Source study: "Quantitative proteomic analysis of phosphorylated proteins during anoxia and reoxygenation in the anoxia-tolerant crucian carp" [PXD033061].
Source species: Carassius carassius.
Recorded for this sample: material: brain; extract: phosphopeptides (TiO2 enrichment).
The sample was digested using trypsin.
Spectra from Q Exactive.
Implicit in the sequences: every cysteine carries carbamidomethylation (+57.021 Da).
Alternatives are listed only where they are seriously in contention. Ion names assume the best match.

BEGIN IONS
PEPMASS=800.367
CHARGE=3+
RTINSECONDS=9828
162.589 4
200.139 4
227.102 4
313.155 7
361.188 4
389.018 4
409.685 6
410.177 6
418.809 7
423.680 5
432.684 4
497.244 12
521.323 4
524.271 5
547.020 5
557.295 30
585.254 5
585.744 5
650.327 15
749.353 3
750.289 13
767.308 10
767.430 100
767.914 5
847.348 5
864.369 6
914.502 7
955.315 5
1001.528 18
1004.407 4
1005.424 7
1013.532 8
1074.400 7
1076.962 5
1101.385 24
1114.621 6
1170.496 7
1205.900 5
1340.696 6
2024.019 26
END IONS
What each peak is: 227.102 internal PE, 524.271 internal PPELS, 557.295 y5+, 767.308 b7-H3PO4+, 767.430 y7+, 767.914 y14++, 864.369 b8-H3PO4+, 914.502 y8+, 1001.528 y9+, 1114.621 y10+, 1340.696 y12+
Ranked matches:
#1 QPT(ph)PPPS(ph)PPPELSFPLPDTPK - 0.90
PTMs: phosphorylation on T3 and phosphorylation on S7 | Formula: C105H161N23O37P2 | Calculated mass: 2398.0899 Da | Backbone bonds with an ion: 7 of 20 | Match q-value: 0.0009